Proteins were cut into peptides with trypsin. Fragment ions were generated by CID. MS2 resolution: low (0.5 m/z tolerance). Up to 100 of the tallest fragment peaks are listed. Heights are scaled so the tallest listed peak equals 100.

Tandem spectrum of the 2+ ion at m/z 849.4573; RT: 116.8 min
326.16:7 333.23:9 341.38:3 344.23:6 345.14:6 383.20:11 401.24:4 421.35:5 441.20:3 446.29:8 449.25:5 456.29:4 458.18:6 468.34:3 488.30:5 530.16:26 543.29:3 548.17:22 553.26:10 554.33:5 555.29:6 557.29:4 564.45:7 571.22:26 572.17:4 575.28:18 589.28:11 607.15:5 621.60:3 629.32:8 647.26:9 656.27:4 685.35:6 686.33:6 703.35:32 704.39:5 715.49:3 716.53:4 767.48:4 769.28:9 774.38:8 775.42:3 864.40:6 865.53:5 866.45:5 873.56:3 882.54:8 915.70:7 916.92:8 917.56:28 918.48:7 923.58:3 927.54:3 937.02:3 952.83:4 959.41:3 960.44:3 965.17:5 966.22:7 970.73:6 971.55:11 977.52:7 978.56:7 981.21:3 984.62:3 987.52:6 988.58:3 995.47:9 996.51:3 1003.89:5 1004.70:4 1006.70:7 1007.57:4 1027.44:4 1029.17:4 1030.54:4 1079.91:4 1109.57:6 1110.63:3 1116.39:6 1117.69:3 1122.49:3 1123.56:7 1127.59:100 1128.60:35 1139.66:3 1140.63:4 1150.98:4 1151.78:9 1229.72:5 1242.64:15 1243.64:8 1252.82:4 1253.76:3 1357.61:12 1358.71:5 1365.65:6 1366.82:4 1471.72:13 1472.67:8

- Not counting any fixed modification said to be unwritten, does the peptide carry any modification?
  No, nothing to report.

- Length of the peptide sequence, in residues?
  The peptide is 15 residues long.

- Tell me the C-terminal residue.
  Residue: lysine (K).

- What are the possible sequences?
  ILNDDPLTLQEIGEK [almost certain]

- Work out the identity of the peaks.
  333.23 (y3); 446.29 (y4); 575.28 (y5); 703.35 (y6); 917.56 (y8); 1030.54 (y9); 1127.59 (y10); 1242.64 (y11); 1357.61 (y12); 1471.72 (y13); 456.29 (b4); 571.22 (b5); 882.54 (b8); 995.47 (b9); 1123.56 (b10); 1365.65 (b12); 557.29 (y5-H2O); 685.35 (y6-H2O); 1109.57 (y10-H2O); 553.26 (b5-H2O); 864.40 (b8-H2O); 977.52 (b9-H2O); 978.56 (b9-NH3); 543.29 (a5); 572.17 (b5 M+1); 704.39 (y6 M+1); 918.48 (y8 M+1); 996.51 (b9 M+1); 1128.60 (y10 M+1); 1243.64 (y11 M+1); 1358.71 (y12 M+1); 1366.82 (b12 M+1); 1472.67 (y13 M+1)

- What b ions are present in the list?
  b4, b5, b8, b9, b10 and b12.